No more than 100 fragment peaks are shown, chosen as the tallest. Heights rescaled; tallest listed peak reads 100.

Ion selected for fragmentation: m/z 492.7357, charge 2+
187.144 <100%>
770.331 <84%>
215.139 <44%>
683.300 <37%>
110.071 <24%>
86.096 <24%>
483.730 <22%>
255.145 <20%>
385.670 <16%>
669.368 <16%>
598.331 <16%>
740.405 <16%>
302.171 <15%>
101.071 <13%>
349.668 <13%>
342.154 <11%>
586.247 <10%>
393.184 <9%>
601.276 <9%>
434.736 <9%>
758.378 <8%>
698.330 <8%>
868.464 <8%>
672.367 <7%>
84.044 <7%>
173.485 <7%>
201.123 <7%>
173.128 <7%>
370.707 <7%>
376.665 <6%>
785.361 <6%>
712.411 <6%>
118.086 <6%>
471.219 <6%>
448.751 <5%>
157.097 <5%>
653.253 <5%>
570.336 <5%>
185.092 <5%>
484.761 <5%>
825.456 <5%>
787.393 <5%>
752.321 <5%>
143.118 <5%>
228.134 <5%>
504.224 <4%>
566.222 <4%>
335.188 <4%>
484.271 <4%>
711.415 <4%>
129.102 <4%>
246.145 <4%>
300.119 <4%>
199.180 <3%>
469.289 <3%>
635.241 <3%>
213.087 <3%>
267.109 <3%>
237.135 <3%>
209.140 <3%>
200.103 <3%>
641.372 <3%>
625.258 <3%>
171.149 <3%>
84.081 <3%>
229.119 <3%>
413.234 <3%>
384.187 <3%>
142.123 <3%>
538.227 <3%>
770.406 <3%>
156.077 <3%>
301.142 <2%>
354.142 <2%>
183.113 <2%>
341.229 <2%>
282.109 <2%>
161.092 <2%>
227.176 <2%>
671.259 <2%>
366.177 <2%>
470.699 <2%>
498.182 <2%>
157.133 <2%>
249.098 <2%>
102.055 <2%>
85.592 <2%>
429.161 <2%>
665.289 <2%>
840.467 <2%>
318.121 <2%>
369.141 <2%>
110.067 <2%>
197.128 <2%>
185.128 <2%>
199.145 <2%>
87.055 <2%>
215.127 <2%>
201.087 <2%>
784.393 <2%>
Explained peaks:
118.086	y1
255.145	y2
384.187	y3
471.219	y4
586.247	y5
683.300	y6
342.154	y6^2
770.331	y7
385.670	y7^2
215.139	b2
302.171	b3
237.135	y2-H2O
366.177	y3-H2O
665.289	y6-H2O
752.321	y7-H2O
376.665	y7-H2O^2
197.128	b2-H2O
187.144	a2
483.730	precursor-H2O^2
157.097	internal-SP-CO
173.128	internal-LS-CO
183.113	internal-LS-H2O
185.092	internal-SP
201.123	internal-LS
213.087	internal-PD
249.098	internal-EH-H2O
267.109	internal-EH
282.109	internal-SPD-H2O
300.119	internal-SPD
354.142	internal-SEH
429.161	internal-PDSE
566.222	internal-PDSEH
84.044	imm E-H2O
86.096	imm L/I
102.055	imm E
110.071	imm H
Proposed peptide: TLSPDSEHV - 99%
Mods: none
Calculated monoisotopic mass: 983.4560 Da
Precursor error: +0.9 ppm
Bonds covered: 7 of 8
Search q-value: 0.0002
Protein match: A-kinase anchor protein 9 (AKAP9, Q99996)
Protein positions: 3688-3696
Residues whose order the peaks leave open: T1-L2

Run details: The biological source of the sample is Homo sapiens. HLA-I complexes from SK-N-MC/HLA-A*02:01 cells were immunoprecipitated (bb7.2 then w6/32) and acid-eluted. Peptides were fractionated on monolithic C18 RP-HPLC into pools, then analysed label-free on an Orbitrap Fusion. Sample details: run type: fraction series; strain: SK-N-MC expressing HLA-A*02:01; material: cells; health: Ewing sarcoma; treatment: interferon gamma; dose: 100 IU/mL; time: 24 h; extract: HLA class I peptides (bb7.2 immunoprecipitation); fraction: 1. Digestion protocol: none (no protease). Mass spectrometer Orbitrap Fusion, fragmentation HCD.